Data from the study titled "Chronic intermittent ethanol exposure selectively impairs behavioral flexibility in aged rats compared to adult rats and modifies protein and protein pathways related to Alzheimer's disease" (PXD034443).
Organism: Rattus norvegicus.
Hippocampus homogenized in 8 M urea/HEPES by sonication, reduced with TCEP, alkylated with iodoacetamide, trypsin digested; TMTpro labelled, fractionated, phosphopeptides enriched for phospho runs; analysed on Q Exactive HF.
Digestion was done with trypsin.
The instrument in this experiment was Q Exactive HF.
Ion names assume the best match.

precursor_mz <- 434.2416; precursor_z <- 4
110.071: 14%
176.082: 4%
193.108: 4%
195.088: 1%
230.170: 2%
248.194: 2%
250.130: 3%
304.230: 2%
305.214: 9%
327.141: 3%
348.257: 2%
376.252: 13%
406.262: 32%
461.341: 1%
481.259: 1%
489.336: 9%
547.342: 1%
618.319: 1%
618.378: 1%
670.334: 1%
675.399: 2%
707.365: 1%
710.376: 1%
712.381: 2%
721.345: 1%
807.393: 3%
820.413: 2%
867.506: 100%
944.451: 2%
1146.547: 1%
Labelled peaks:
ion	m/z
y3 +HGN	327.141
y6 +LMV	670.334
y7 +H	807.393
y8 +H	944.451
y10 +TT	1146.547
b1 +(tmtpro)-A	376.252
b2 +L	489.336
a1	348.257
a2	461.341
internal HLMV	481.259
imm(H)	110.071
intact tag	305.214
Top hit: (tmtpro)-ALVTTHHLMVHGN
Confidence: almost certain
Not ruled out: none found
Modified residues: a TMTpro tag on the N-terminus
Elemental formula: C70[13C]7H125N21[15N]2O20S
Monoisotopic mass: 1732.9367 Da
Precursor error: +0.3 ppm
Share of listed intensity explained: 27%
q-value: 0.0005
Termini: one end was not made by the enzyme